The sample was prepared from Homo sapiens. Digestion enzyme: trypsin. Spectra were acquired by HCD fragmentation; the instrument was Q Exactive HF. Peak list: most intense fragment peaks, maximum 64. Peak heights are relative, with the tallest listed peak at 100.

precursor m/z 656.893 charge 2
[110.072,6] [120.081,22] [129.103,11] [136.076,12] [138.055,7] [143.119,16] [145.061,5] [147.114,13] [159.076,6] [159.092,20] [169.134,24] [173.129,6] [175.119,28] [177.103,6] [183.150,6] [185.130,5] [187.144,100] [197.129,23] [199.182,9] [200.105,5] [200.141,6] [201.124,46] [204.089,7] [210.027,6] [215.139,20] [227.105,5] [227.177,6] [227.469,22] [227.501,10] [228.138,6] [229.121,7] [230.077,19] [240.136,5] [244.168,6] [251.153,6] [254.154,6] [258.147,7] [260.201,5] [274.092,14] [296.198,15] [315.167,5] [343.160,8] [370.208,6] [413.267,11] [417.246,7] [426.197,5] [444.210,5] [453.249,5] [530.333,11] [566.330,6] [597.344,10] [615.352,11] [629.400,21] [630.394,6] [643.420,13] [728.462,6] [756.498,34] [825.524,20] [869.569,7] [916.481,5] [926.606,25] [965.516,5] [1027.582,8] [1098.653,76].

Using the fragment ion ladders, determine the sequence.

The precursor ion at m/z 656.893 carries charge 2+, so its neutral mass is 1311.771 Da.

Take water plus a proton (19.018) as the start and read the y series from the C-terminus:
y1 175.119: +156.101 = R
y3 417.246: +242.127 = a gap that may be E + L/I, or K + N (this step gives no order)
y4 530.333: +113.087 = L/I
y5 643.420: +113.087 = L/I
y6 756.498: +113.078 = L/I
y8 926.606: +170.108 = a gap that may be A + V, or G + L/I (this step gives no order)
y9 1098.653: +172.047 = D(+57.02)
MH+ exceeds the last y ion by 214.13, corresponding to a gap that may be L/I + T (this step gives no order)

Reading from the N-terminal end, the b series starts at a proton (1.007):
b2 215.139: +214.132 = a gap that may be L/I + T (this step gives no order)
b4 444.210: +229.071 = a gap that may be D + N (this step gives no order)

b 444.210 plus y 926.606 differs from the neutral mass plus two protons by 57.03 = G
b 444.210 plus y 756.498 differs from the neutral mass plus two protons by 113.08 = L/I

These singly charged ions give only part of the sequence: <214.132>D[+57.0215]GLLLL<242.127>R. Leu and Ile weigh the same, so both are written L.

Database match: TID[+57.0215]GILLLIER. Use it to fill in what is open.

Gap 214.132 -> TI (214.132)
Gap 242.127 -> IE (242.127)
Calculated mass 1311.776 Da; observed 1311.771 Da.

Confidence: high
Fragment annotation:
- 175.12: y1
- 187.14: a2
- 197.13: b2-H2O
- 199.18: int. IL-CO
- 215.14: b2
- 227.18: int. IL
- 230.08: int. D[+57.0215]G
- 343.16: int. ID[+57.0215]G
- 417.25: y3
- 426.20: b4-H2O
- 444.21: b4
- 530.33: y4
- 643.42: y5
- 756.50: y6
- 926.61: y8
- 1098.65: y9